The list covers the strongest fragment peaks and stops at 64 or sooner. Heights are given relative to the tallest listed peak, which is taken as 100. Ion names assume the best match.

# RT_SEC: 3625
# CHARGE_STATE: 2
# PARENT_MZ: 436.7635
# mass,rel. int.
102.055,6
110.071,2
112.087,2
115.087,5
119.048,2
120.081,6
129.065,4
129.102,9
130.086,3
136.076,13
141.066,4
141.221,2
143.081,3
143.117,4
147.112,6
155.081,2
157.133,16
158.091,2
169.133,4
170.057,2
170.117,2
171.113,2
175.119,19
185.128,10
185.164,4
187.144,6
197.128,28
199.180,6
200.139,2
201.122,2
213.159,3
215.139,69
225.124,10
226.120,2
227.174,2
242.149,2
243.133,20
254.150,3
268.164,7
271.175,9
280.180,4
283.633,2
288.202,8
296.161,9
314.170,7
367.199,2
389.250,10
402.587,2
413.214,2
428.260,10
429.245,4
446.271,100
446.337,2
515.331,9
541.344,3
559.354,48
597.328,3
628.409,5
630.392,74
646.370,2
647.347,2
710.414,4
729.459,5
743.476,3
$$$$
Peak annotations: 102.055 is a1, 112.087 is imm R-NH3, 143.117 is LG-CO internal, 157.133 is LA-CO internal, 158.091 is y1-NH3, 171.113 is LG internal, 175.119 is y1, 185.128 is LA internal, 215.139 is a2, 225.124 is b2-H2O, 242.149 is ALG internal, 243.133 is b2, 271.175 is y2-NH3, 280.180 is y5++, 288.202 is y2, 296.161 is b3-H2O, 314.170 is b3, 389.250 is y3, 428.260 is y4-H2O, 429.245 is y4-NH3, 446.271 is y4, 541.344 is y5-H2O, 559.354 is y5, 630.392 is y6, 743.476 is y7
Assignment: ELALGTLR (99%)
Modifications: none
Chemical formula: C38H69N11O12
Backbone bonds with an ion: 7 of 7
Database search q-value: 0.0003
Precursor neutral mass: 871.512 Da

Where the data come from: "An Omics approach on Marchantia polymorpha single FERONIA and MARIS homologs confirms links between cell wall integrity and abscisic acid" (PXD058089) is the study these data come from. Taxonomy: Marchantia polymorpha. Experimental condition: run type: fraction series; material: thallus with rhizoids; pooled conditions: Tak-1, Tak-2, Mpfer-1, Mpmri-1; extract: strong cation exchange fractionation; fraction: SCX fraction 7. Protease for the digest: trypsin. Note that the data were acquired on Q Exactive Plus with HCD fragmentation.